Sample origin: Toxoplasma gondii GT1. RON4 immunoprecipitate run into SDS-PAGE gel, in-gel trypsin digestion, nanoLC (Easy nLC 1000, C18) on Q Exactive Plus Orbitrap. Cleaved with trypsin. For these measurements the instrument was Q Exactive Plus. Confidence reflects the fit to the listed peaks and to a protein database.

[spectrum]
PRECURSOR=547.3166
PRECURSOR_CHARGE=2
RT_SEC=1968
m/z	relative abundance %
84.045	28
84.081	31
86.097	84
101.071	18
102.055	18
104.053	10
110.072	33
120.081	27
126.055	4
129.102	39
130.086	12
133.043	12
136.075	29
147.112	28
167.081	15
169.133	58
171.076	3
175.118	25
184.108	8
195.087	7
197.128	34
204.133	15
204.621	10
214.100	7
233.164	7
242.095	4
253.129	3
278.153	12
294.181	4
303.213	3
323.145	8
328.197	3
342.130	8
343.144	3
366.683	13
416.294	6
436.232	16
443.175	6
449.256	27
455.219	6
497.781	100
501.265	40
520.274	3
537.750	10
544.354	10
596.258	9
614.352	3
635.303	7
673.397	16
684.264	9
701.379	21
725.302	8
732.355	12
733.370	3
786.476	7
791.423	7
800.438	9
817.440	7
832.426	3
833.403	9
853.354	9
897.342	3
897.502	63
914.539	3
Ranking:
#1 VPPVSLPAEGK, confident
Modifications: none | Calculated monoisotopic mass: 1092.6179 Da | Matched intensity: 57% | Bond coverage: 8 of 10 | Protein: methionine--tRNA ligase (TGGT1_289300, S7VYI1) | Measured neutral mass: 1092.619 Da
Peak labels: 84.05 = immonium E-H2O; 84.08 = immonium K-NH3; 86.10 = immonium L/I; 102.06 = immonium E; 129.10 = y1-H2O; 130.09 = y1-NH3; 147.11 = y1; 169.13 = a2; 197.13 = b2; 204.13 = y2; 294.18 = b3; 449.26 = y9^2+; 497.78 = y10^2+; 501.27 = y5; 614.35 = y6; 701.38 = y7; 897.50 = y9